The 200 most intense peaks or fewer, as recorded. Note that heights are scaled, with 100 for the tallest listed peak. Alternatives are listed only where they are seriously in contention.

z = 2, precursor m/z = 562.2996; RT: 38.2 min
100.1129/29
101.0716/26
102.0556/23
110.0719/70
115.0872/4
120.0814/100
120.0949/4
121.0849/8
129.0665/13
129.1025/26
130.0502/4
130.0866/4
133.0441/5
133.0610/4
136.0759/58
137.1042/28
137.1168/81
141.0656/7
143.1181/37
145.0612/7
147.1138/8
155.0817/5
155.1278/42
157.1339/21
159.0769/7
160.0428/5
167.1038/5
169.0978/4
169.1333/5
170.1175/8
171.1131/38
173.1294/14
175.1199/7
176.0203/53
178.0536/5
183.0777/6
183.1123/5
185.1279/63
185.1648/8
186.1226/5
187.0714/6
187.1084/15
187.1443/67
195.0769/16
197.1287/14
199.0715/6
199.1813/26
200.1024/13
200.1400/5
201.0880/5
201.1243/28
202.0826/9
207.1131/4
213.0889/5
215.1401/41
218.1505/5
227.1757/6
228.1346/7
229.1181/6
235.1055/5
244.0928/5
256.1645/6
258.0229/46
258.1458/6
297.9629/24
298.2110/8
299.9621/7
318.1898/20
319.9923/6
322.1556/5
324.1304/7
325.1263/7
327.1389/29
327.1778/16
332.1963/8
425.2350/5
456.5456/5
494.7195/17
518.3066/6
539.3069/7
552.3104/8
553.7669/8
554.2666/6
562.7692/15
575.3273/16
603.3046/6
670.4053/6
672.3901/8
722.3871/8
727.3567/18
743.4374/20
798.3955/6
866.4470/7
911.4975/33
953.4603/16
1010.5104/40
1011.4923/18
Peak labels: 120.0814 = immonium F | 137.1168 = y1-H2O | 136.0759 = immonium Y | 155.1278 = y1 | 1010.5104 = y10 | 171.1131 = b2 | 143.1181 = a2 | 318.1898 = y2 | 575.3273 = y5 | 202.0826 = GSG internal | 722.3871 = y6 | 121.0849 = immonium F isotope | 866.4470 = y8 | 518.3066 = y4 | 258.1458 = b3
Candidate: IGSGSFGTVYK[Label:13C(6)15N(2)] (high)
Molecular formula: C45[13C]6H78N10[15N]2O16 | Calculated mass: 1122.5801 Da | Precursor error: +4.1 ppm | Explained intensity: 29% | Backbone bonds with an ion: 8 of 10 | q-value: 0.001 | Measured neutral mass: 1122.585 Da

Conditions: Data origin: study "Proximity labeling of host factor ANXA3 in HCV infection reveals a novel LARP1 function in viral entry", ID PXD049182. Recorded for this sample: organism: Homo sapiens; hepatitis C virus; strain: Huh7.5; material: cell lysate streptavidin pull-down; extract: biotinylated proteins, streptavidin enrichment, in-gel trypsin digest. Cleavage enzyme: trypsin. Spectra were recorded on Q Exactive using HCD fragmentation.